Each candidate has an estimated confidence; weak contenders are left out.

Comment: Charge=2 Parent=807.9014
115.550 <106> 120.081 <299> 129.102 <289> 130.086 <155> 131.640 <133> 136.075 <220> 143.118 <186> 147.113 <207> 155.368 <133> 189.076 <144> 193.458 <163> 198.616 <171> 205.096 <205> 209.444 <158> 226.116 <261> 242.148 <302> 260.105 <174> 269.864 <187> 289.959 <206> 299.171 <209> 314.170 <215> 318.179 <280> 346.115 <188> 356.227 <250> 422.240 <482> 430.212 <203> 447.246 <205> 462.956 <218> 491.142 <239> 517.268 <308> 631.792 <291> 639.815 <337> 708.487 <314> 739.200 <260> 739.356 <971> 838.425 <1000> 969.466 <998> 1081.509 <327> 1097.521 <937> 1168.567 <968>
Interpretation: FGIQAQMVTTDFQK as its M+1 isotope
Assignment confidence: 0.90
Modified residues: none; Calculated monoisotopic mass: 1612.7919 Da; Organism: Homo sapiens; Stretches of unproven order: F1-G2, T9-D11, F12-Q13
Peak annotations: 147.113 [y1]; 422.240 [y3]; 739.356 [y6]; 838.425 [y7]; 969.466 [y8]; 1097.521 [y9]; 1168.567 [y10]; 205.096 [b2]; 318.179 [b3]; 517.268 [b5]; 129.102 [y1-H2O]; 130.086 [y1-NH3]; 639.815 [y11-H2O^2]; 242.148 [internal IQ]; 260.105 [internal QM]; 299.171 [internal GIQ]; 430.212 [internal AQMV]; 120.081 [imm(F)]

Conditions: The sample material stems from Homo sapiens. Proteolysis was carried out with trypsin. The spectra were recorded with HCD fragmentation.